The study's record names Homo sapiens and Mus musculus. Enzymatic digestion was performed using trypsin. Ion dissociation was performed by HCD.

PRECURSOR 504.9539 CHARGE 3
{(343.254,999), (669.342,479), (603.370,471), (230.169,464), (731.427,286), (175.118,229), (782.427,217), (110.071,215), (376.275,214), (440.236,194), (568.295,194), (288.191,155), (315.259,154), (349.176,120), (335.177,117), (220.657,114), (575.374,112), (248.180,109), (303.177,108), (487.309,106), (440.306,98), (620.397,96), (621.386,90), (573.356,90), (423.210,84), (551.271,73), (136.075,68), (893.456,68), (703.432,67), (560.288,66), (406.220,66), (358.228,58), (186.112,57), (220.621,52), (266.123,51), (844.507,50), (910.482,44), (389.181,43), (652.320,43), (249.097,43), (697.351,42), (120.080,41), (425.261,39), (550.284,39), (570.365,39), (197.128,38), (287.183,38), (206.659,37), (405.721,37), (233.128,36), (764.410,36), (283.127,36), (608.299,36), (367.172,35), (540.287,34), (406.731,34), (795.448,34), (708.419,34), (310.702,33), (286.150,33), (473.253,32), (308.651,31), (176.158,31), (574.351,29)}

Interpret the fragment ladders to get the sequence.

Neutral mass 1511.840 Da (precursor m/z 504.9539, 3+).

The y-ion series, read from the C-terminus, with a start of 19.018 (water plus a proton):
y1 175.118: +156.100 = R
y2 303.177: +128.059 = Q
y3 440.236: +137.059 = H
y4 568.295: +128.059 = Q
y5 669.342: +101.047 = T
y6 782.427: +113.085 = L/I
y7 910.482: +128.055 = Q
Step from the last y ion to MH+: 602.37 = an unread stretch

We read the b series from the N-terminus, starting from a proton (1.007):
b1 343.254: +342.247 = L/I with the terminal +229.16
b2 440.306: +97.052 = P
b3 603.370: +163.064 = Y
b4 731.427: +128.057 = Q
b5 844.507: +113.080 = L/I

For the matched peptide, (+229.16)-LPYQLTQHQR, the calculated mass is 1511.841 Da. The ladders do not distinguish L from I.

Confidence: 99%
Ions assigned:
m/z 343.25: b1
m/z 669.34: y5
m/z 603.37: b3
m/z 230.17: whole tag
m/z 731.43: b4
m/z 175.12: y1
m/z 782.43: y6
m/z 110.07: immonium H
m/z 440.24: y3
m/z 568.30: y4
m/z 315.26: a1
m/z 335.18: y5++
m/z 575.37: a3
m/z 303.18: y2
m/z 440.31: b2
m/z 423.21: y3-NH3
m/z 551.27: y4-NH3
m/z 136.08: immonium Y
m/z 893.46: y7-NH3
m/z 703.43: a4
m/z 220.62: y3++
m/z 266.12: internal-QH
m/z 844.51: b5
m/z 910.48: y7
m/z 389.18: internal-PYQ
m/z 652.32: y5-NH3
m/z 550.28: y4-H2O
m/z 764.41: y6-H2O
m/z 367.17: internal-TQH
m/z 286.15: y2-NH3